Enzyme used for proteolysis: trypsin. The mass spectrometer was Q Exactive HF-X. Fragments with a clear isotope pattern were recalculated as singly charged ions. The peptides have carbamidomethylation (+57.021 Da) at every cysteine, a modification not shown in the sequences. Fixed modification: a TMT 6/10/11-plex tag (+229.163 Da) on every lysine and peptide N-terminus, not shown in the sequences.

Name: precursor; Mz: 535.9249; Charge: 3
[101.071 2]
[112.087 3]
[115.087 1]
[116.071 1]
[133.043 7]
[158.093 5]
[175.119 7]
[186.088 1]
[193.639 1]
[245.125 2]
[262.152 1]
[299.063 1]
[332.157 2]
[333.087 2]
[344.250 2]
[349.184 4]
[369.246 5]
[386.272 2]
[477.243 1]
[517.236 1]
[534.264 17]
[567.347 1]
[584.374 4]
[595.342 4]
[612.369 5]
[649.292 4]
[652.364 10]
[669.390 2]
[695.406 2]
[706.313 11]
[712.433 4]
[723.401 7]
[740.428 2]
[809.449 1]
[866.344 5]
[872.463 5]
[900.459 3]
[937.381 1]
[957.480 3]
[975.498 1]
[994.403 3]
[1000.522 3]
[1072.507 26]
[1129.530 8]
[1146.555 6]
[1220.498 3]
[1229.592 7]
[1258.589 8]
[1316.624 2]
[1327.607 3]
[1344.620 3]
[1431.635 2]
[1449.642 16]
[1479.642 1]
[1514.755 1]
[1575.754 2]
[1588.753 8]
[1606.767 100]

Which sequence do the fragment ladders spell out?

For the precursor at m/z 535.9249 in charge state 3+, the neutral mass is 1604.753 Da.

We read the y series from the C-terminus, starting from water plus a proton (19.018):
y1 175.119: +156.101 = R
y2 262.152: +87.033 = S
y3 349.184: +87.032 = S
y4 477.243: +128.059 = Q
y5 534.264: +57.021 = G
y6 649.292: +115.028 = D
y7 706.313: +57.021 = G
y8 866.344: +160.031 = C(+57.02)
y9 937.381: +71.037 = A
y10 994.403: +57.022 = G
y12 1220.498: +226.095 = a gap (could be E + P, in either order)
From the last y ion up to MH+: 385.26 = R with the terminal +229.16

b series, read from the N-terminus, starting from a proton (1.007):
b1 386.272: +385.265 = R with the terminal +229.16
b3 612.369: +226.097 = a gap (could be E + P, in either order)
b4 669.390: +57.021 = G
b5 740.428: +71.038 = A
b6 900.459: +160.031 = C(+57.02)
b7 957.480: +57.021 = G
b8 1072.507: +115.027 = D
b9 1129.530: +57.023 = G
b11 1344.620: +215.090 = a gap (could be N + T, or Q + S, in either order)
Last b ion to MH+ minus water: 243.13 = a gap (could be R + S, in either order)

So far the sequence reads R<gap 226.097>GACGDGQSSR, with masses in place of the unread parts.

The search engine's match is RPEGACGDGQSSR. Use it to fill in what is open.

- PE: calculated 226.095, observed 226.097
Whole peptide: calculated 1604.753 Da, measured 1604.753.

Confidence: 99%
Peak identities: y1 = 175.119, y2 = 262.152, y3 = 349.184, y4 = 477.243, y5 = 534.264, y6 = 649.292, y7 = 706.313, y8 = 866.344, y9 = 937.381, y10 = 994.403, y12 = 1220.498, b1 = 386.272, b1(2+) = 193.639, b3 = 612.369, b4 = 669.390, b5 = 740.428, b6 = 900.459, b7 = 957.480, b8 = 1072.507, b9 = 1129.530, b11 = 1344.620, y1-17 = 158.093, y2-17 = 245.125, y3-17 = 332.157, y5-17 = 517.236, b3-17 = 595.342, b4-17 = 652.364, b5-17 = 723.401, a3 = 584.374, a5 = 712.433, a6 = 872.463, a11 = 1316.624, int(GQ) = 186.088, int(CGD) = 333.087, imm. Q = 101.071, imm. R-17 = 112.087, imm. C(cam) = 133.043